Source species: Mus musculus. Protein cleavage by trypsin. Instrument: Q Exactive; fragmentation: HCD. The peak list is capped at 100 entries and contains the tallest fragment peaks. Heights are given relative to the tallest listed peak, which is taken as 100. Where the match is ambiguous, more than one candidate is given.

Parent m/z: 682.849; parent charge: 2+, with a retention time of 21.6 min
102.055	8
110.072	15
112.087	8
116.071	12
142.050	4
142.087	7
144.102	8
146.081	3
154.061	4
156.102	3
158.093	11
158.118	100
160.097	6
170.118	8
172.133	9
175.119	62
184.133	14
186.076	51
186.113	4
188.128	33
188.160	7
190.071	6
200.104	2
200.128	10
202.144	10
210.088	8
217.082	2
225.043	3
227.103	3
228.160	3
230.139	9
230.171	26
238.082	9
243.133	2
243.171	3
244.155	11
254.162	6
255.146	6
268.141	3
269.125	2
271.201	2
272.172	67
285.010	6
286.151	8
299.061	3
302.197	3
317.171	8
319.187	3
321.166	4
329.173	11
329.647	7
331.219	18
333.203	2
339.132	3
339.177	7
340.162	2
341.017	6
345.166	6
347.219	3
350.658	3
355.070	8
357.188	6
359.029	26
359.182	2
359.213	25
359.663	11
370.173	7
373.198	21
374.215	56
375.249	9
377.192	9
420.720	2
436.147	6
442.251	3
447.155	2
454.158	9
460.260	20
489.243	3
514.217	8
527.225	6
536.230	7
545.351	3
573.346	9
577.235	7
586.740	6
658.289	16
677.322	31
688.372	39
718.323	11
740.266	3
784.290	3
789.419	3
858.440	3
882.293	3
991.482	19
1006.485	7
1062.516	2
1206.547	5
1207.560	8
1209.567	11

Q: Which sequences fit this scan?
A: (+229.16)-ETLDTSDAQR (near certain)

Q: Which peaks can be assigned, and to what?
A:
y1: 175.119
y3: 374.215
y4: 489.243
y6: 677.322
y9: 1006.485
b1: 359.213
b2: 460.260
b3: 573.346
b4: 688.372
b5: 789.419
b7: 991.482
b8: 1062.516
y1-NH3: 158.093
y2-NH3: 286.151
y3-NH3: 357.188
b2-H2O: 442.251
b6-H2O: 858.440
a1: 331.219
a3: 545.351
immonium E: 102.055
immonium R-NH3: 112.087
cleaved tag: 230.171

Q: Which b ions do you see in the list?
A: b1, b2, b3, b4, b5, b7 and b8.

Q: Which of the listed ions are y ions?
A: y1, y3, y4, y6 and y9.

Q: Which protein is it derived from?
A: Transforming, acidic coiled-coil containing protein 2 (Tacc2, E9Q8T1), residues 346 to 355.